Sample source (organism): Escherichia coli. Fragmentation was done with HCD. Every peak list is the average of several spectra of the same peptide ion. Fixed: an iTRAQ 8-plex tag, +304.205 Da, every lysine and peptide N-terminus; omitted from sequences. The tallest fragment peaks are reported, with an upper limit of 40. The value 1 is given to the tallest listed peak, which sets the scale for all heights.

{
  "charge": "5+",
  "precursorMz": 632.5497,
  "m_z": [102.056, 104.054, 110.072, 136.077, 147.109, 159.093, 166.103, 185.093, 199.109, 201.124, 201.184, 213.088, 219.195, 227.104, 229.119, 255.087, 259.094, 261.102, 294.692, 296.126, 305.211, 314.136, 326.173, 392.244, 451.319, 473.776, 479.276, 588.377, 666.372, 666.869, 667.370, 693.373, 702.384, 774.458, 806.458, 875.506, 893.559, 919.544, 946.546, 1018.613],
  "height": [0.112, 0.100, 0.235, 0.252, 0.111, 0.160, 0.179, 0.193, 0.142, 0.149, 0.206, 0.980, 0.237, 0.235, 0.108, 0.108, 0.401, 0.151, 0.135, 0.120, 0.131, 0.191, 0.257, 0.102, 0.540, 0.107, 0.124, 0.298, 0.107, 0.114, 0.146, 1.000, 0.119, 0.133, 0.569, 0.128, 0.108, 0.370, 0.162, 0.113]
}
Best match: SSVDILVPDLPESVADATVATWHK
Confidence in the match: 99%
Mods: only the fixed ones
Formula: C128[13C]14H228N34[15N]2O44
Monoisotopic mass: 3157.7121 Da
Matched intensity: 79%
Backbone bonds with an ion: 13 of 23
Peaks accounted for: 102.06 imm(E), 110.07 imm(H), 159.09 imm(W), 185.09 int(PD-CO), 199.11 int(PE-CO), 201.12 int(TV), 213.09 int(PD), 227.10 int(PE), 229.12 int(DI), 294.69 y2++, 296.13 int(PES-H2O), 305.21 intact tag, 314.14 int(PES), 326.17 int(PDL), 392.24 b1, 451.32 y1, 473.78 y5++, 479.28 b2, 588.38 y2, 666.87 y9++, 667.37 y9++ isotope, 693.37 b4, 702.38 y10++, 774.46 y3, 806.46 b5, 875.51 y4, 919.54 b6, 946.55 y5, 1018.61 b7